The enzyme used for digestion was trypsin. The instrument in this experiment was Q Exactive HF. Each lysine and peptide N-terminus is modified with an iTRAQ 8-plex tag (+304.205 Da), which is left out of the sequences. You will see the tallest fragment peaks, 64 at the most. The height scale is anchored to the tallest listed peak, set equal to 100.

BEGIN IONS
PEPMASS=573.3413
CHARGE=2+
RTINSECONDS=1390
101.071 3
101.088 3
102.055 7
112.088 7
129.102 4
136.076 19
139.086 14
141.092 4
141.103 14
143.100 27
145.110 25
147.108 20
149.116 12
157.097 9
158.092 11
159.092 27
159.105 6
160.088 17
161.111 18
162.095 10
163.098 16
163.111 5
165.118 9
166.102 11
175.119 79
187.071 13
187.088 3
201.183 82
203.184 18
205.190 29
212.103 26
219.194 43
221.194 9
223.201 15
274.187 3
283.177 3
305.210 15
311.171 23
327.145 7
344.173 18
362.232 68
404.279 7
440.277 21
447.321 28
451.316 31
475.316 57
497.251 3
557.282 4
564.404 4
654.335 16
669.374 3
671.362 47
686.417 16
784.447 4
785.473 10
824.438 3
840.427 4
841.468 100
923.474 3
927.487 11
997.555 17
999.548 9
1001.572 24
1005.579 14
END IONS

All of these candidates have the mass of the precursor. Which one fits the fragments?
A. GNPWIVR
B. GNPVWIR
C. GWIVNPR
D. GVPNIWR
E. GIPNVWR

E
Totals of matched b and y ions: 4 for A, 3 for B, 3 for C, 4 for D and 7 for E.

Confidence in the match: 99%
Assignments:
imm R-NH3: 112.088
y1-NH3: 158.092
imm W: 159.092
y1: 175.119
cleaved tag: 305.210
internal-PNV: 311.171
y2-NH3: 344.173
b1: 362.232
a2: 447.321
b2: 475.316
internal-PNVW: 497.251
y4-NH3: 557.282
y5-NH3: 654.335
b4-NH3: 669.374
y5: 671.362
b4: 686.417
y6: 784.447
b5: 785.473